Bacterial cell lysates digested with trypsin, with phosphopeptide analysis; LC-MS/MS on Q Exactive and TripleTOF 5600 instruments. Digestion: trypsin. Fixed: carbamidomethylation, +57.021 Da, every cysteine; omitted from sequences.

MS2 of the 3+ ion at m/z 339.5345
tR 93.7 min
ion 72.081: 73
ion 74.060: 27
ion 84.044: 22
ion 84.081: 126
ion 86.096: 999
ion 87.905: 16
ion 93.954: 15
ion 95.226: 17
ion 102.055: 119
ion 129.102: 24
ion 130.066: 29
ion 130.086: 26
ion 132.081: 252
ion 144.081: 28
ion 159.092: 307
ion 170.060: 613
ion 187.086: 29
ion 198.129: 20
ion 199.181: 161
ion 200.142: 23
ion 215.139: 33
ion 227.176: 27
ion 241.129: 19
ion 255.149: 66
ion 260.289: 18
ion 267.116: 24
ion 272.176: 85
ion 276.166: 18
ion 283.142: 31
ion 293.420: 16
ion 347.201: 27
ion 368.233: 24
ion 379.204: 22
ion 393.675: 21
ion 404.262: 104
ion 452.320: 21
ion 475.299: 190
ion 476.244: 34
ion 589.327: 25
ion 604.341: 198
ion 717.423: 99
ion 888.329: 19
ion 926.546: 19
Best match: WILEATRK
Certainty: 99%
Elemental formula: C47H77N13O12 | Precursor mass error: +0.2 ppm | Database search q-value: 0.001 | Protein match: Small ribosomal subunit protein uS7 (rpsG, P66609) | Protein positions: 102-109 | Taxon: Helicobacter pylori | Measured neutral mass: 1015.582 Da
Fragment ions:
y1 2+	74.060
imm E-H2O	84.044
imm K-NH3	84.081
imm L/I	86.096
imm E	102.055
y1-H2O	129.102
y1-NH3	130.086
imm W	159.092
internal-IL-CO	199.181
internal-IL	227.176
a2	272.176
y3	404.262
y4	475.299
y5	604.341
y6	717.423